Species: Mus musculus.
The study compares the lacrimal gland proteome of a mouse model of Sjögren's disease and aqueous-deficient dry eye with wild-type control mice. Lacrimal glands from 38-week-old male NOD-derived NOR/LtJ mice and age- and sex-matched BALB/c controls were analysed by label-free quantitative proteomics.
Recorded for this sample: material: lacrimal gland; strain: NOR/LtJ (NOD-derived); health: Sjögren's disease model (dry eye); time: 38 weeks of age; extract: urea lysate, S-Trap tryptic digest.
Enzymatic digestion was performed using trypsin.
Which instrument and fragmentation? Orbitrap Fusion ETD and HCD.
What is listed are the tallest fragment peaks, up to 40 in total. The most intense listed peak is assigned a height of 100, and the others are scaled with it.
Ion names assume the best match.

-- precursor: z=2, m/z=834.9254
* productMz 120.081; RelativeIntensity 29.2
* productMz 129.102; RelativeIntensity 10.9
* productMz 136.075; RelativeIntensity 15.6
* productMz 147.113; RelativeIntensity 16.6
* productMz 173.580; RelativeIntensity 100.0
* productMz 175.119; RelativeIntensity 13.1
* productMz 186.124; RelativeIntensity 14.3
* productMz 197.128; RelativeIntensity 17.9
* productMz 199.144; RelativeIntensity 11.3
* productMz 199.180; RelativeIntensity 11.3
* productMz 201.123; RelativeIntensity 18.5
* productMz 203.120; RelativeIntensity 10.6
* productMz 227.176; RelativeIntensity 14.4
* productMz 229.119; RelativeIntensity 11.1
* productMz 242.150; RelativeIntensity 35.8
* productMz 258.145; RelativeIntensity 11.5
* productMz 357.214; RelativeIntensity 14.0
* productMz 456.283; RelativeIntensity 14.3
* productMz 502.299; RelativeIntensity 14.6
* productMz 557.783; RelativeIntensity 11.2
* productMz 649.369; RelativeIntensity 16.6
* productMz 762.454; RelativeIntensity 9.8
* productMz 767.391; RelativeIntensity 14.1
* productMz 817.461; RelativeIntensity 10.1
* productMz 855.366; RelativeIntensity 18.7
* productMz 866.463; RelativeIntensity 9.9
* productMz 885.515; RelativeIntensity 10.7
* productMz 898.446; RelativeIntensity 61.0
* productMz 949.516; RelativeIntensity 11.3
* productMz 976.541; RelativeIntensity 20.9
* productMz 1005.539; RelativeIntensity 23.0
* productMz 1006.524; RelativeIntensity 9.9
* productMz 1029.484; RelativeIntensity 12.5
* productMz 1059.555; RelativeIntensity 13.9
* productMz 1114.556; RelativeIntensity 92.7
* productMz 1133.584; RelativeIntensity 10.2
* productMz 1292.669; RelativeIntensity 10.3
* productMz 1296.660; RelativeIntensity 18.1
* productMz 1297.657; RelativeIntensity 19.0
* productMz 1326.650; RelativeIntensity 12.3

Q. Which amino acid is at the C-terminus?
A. Lysine (K)

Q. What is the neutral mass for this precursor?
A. 1667.836 Da, from (m/z − 1.00728) × 2.

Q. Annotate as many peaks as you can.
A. b_3 at 242.150; immonium F at 120.081; y_8 at 1005.539; y_10 isotope at 1297.657; y_10 at 1296.660; y_5 at 649.369; y_1 at 147.113; immonium Y at 136.075; y_4 at 502.299; y_2-NH3 at 258.145; y_1-H2O at 129.102; y_6 at 762.454

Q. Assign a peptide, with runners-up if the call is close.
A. AAVMYQNELFNLQK
Estimated confidence: confident
Competing matches: none

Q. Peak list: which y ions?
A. y1, y4, y5, y6, y8 and y10.

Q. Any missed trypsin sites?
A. No.